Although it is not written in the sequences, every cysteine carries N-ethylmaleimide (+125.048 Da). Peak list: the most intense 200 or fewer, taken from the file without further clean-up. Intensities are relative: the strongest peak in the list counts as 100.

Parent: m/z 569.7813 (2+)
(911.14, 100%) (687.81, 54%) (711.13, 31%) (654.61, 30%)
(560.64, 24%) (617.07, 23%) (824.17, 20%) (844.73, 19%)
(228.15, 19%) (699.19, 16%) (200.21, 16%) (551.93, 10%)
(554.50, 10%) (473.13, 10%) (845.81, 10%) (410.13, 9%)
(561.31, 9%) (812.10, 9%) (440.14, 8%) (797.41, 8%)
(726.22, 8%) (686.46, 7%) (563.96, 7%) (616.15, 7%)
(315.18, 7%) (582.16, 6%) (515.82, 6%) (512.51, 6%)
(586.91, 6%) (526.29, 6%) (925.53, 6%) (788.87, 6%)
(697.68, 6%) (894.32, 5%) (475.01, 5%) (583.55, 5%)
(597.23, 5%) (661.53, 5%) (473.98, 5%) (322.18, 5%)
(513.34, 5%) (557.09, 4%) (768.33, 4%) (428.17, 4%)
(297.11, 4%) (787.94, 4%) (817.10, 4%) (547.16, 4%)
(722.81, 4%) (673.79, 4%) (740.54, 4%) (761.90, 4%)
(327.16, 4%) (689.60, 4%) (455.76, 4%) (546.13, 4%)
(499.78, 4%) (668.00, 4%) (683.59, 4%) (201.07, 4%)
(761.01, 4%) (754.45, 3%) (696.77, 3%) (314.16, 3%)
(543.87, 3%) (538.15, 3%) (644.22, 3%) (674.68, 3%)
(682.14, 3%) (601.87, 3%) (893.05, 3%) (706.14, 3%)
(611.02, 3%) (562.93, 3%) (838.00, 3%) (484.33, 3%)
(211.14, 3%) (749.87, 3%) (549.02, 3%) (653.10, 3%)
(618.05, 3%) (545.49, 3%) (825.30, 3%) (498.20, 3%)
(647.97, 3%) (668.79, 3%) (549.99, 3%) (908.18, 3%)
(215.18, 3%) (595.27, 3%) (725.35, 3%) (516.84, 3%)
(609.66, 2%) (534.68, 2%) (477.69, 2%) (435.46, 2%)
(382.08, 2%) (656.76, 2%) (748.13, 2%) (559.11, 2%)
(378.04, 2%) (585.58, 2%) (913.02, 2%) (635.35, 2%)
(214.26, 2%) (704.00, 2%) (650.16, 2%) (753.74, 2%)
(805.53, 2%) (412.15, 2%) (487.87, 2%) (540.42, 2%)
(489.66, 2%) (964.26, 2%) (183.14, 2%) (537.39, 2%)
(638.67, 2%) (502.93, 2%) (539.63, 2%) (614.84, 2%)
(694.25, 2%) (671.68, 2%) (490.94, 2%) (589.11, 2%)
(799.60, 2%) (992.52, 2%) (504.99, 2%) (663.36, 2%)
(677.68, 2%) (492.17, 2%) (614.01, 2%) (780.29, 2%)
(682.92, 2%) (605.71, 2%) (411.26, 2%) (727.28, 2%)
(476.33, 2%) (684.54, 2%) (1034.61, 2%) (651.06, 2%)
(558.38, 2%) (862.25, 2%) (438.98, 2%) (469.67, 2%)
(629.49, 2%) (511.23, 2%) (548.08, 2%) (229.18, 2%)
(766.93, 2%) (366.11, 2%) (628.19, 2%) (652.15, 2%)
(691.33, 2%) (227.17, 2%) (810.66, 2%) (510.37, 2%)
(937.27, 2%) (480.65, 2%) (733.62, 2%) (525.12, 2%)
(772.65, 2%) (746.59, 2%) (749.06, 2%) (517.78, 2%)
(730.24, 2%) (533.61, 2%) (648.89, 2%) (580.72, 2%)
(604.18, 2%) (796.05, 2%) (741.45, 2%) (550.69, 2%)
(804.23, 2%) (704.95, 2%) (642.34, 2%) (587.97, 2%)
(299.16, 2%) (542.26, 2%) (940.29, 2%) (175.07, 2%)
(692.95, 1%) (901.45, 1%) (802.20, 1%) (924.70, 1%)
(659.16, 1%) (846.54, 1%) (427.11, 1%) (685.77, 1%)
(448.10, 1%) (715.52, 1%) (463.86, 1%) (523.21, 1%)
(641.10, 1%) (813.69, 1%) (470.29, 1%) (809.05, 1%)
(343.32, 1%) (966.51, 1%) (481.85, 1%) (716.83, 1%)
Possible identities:
  NLSIEEMFR (firm)
Precursor error: -0.7 ppm | Explained intensity: 27% | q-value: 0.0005 | Neutral mass: 1137.548 Da
Peak annotations: 200.21 a2, 211.14 b2-NH3, 228.15 b2, 297.11 b3-H2O, 315.18 b3, 322.18 y2, 410.13 b4-H2O, 411.26 b4-H2O isotope, 428.17 b4, 560.64 parent-H2O++, 582.16 y4, 711.13 y5, 824.17 y6, 825.30 y6 isotope, 911.14 y7

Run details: Enzyme: trypsin. Instrument: Orbitrap Fusion Lumos; fragmentation: CID. Low-resolution MS/MS; allow 0.5 m/z on fragment masses.